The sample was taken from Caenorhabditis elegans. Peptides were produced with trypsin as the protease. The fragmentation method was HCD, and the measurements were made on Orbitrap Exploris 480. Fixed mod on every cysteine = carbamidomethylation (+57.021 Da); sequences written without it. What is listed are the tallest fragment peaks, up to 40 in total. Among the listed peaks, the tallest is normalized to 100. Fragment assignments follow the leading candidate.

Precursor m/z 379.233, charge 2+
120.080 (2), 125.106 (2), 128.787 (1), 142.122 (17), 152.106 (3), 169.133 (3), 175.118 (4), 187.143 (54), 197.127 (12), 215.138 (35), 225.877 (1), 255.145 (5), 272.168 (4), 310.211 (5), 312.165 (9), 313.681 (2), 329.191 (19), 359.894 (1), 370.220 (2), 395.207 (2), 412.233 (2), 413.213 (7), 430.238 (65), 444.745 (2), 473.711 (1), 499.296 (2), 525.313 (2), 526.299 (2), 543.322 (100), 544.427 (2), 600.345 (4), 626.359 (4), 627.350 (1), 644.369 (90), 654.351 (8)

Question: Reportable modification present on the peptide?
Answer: The answer is no.

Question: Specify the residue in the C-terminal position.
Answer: Arginine [R].

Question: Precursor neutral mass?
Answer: Neutral mass: 756.451 Da; formula: (m/z − 1.00728) × 2.

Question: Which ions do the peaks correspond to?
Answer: 175.118 [y1 +R] | 272.168 [y2 +P] | 329.191 [y3 +G] | 430.238 [y4 +T] | 543.322 [y5 +I] | 644.369 [y6 +T] | 215.138 [b2 +IT] | 255.145 [y2-NH3] | 312.165 [y3-NH3] | 413.213 [y4-NH3] | 525.313 [y5-H2O] | 526.299 [y5-NH3] | 626.359 [y6-H2O] | 313.681 [y6-H2O++] | 197.127 [b2-H2O] | 310.211 [b3-H2O] | 187.143 [a2]

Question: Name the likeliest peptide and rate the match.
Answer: ITITGPR 0.99

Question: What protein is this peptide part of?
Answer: K Homology domain-containing protein (vgln-1, Q17832), residues 181 to 187.